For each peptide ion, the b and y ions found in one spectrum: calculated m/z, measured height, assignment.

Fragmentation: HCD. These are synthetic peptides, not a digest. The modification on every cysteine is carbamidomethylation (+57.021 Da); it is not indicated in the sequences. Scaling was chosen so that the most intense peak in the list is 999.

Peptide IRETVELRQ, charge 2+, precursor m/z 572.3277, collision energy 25
• 147.076 (I=659) [y1]
• 270.192 (I=110) [b2]
• 399.235 (I=90) [b3]
• 416.262 (I=999) [y3]
• 499.293 (I=679) [b8++]
• 515.786 (I=50) [y8++]
• 545.304 (I=60) [y4]
• 599.351 (I=40) [b5]
• 644.373 (I=40) [y5]
• 728.394 (I=999) [b6]
• 745.420 (I=90) [y6]
• 841.478 (I=100) [b7]
• 874.463 (I=280) [y7]

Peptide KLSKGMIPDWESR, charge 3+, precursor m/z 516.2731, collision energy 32
• 175.119 (I=40) [y1]
• 242.186 (I=20) [b2]
• 262.151 (I=190) [y2]
• 323.191 (I=20) [b6++]
• 329.218 (I=20) [b3]
• 379.733 (I=50) [b7++]
• 391.194 (I=110) [y3]
• 395.180 (I=629) [y6++]
• 451.722 (I=10) [y7++]
• 457.313 (I=40) [b4]
• 485.773 (I=10) [b9++]
• 514.335 (I=20) [b5]
• 577.273 (I=480) [y4]
• 609.800 (I=20) [y10++]
• 645.375 (I=140) [b6]
• 653.316 (I=20) [y11++]
• 692.300 (I=360) [y5]
• 709.858 (I=30) [y12++]
• 758.459 (I=190) [b7]
• 789.353 (I=999) [y6]
• 902.437 (I=30) [y7]
• 970.539 (I=20) [b9]
• 1090.499 (I=50) [y9]

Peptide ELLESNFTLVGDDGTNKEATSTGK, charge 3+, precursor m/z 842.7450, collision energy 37
• 147.113 (I=100) [y1]
• 204.134 (I=190) [y2]
• 243.134 (I=999) [b2]
• 305.182 (I=140) [y3]
• 356.218 (I=70) [b3]
• 392.214 (I=180) [y4]
• 468.243 (I=40) [y9++]
• 493.262 (I=160) [y5]
• 547.278 (I=70) [y11++]
• 564.299 (I=210) [y6]
• 604.791 (I=60) [y12++]
• 662.305 (I=30) [y13++]
• 690.815 (I=210) [y14++]
• 693.341 (I=210) [y7]
• 740.350 (I=200) [y15++]
• 796.892 (I=60) [y16++]
• 821.436 (I=100) [y8]
• 847.416 (I=50) [y17++]
• 935.479 (I=70) [y9]
• 1021.487 (I=40) [y20++]
• 1036.527 (I=30) [y10]
• 1093.548 (I=200) [y11]
• 1190.561 (I=40) [b23++]
• 1208.575 (I=140) [y12]
• 1323.602 (I=50) [y13]
• 1380.624 (I=370) [y14]
• 1479.692 (I=200) [y15]
• 1592.776 (I=50) [y16]
• 1693.824 (I=30) [y17]